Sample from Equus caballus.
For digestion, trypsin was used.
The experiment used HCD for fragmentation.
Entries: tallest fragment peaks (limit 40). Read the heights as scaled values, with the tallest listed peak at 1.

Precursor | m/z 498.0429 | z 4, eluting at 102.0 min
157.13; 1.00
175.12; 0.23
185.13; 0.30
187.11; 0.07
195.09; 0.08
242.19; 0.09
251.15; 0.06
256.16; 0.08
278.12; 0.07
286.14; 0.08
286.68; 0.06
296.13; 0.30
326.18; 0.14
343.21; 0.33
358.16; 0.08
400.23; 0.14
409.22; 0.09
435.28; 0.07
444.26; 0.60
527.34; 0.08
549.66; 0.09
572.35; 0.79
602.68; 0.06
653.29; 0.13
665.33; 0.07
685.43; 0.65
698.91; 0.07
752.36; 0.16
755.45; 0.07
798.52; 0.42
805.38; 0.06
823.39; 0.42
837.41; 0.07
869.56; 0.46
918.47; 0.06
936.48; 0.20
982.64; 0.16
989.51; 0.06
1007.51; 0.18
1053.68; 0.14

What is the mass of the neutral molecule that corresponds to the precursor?
1988.142 Da, from (m/z − 1.00728) × 4.

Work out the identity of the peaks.
157.13: a2; 175.12: y1; 185.13: b2; 195.09: int. GH; 242.19: int. LK; 251.15: int. HL; 256.16: int. ALA; 278.12: int. TGH-H2O; 286.14: int. DVA; 286.68: y5²⁺; 296.13: int. TGH; 326.18: y3-NH3; 343.21: y3; 358.16: int. LED; 409.22: int. LTGH; 435.28: y8²⁺; 444.26: y4; 527.34: y10²⁺; 549.66: b16³⁺; 572.35: y5; 685.43: y6; 698.91: y13²⁺; 755.45: y14²⁺; 798.52: y7; 837.41: b8; 869.56: y8; 918.47: b9-H2O; 936.48: b9; 982.64: y9; 989.51: b10-H2O; 1007.51: b10; 1053.68: y10

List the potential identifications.
ALTGHLEDVALALLKTPAR (0.99)

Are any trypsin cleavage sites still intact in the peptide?
1, after K15.

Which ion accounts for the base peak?
At m/z 157.13 the ion is a2, which denotes the first 2 residues (AL), charge 1+, minus CO.